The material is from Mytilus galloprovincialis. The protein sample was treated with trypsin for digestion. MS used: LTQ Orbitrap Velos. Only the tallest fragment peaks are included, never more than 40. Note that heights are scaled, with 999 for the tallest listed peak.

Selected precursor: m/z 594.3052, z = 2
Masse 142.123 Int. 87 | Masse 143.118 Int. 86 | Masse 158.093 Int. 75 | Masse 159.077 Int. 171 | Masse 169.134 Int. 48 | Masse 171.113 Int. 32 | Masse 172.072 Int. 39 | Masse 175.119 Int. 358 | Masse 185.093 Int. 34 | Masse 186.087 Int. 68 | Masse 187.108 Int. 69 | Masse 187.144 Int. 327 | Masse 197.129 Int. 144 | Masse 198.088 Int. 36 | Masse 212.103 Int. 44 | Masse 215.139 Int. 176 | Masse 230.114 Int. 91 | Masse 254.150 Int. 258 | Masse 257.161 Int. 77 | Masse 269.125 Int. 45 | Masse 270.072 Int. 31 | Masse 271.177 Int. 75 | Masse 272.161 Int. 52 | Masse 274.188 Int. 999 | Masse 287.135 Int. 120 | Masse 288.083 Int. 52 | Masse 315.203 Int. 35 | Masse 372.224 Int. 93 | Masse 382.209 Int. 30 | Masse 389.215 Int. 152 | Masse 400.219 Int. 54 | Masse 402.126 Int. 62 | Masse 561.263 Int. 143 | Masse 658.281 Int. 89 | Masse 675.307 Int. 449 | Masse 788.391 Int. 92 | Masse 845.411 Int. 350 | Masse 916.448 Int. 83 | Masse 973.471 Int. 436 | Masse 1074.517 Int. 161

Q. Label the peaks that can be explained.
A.
* 274.188 = y2
* 675.307 = y6
* 973.471 = y10
* 175.119 = y1
* 845.411 = y8
* 187.144 = a2
* 254.150 = b3-H2O
* 215.139 = b2
* 159.077 = internal TG
* 1074.517 = y11
* 389.215 = y3
* 197.129 = b2-H2O
* 561.263 = y5
* 287.135 = internal TGAG
* 372.224 = a5
* 788.391 = y7
* 230.114 = internal TGA
* 658.281 = y6-NH3
* 143.118 = internal GI-CO
* 916.448 = y9
* 257.161 = y2-NH3
* 158.093 = y1-NH3
* 186.087 = internal GAG
* 402.126 = internal NGDD
* 400.219 = b5
* 272.161 = b3
* 288.083 = internal GDD
* 212.103 = internal TGA-H2O
* 172.072 = internal NG
* 171.113 = internal GI
* 382.209 = b5-H2O

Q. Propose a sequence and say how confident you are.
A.
1) ITGAGINGDDVR (99%)

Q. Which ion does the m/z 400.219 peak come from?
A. m/z 400.219 is b5: the first 5 residues (ITGAG), charge 1+.

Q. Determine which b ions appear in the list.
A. b2, b3 and b5.

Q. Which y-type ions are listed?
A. y1, y2, y3, y5, y6, y7, y8, y9, y10 and y11.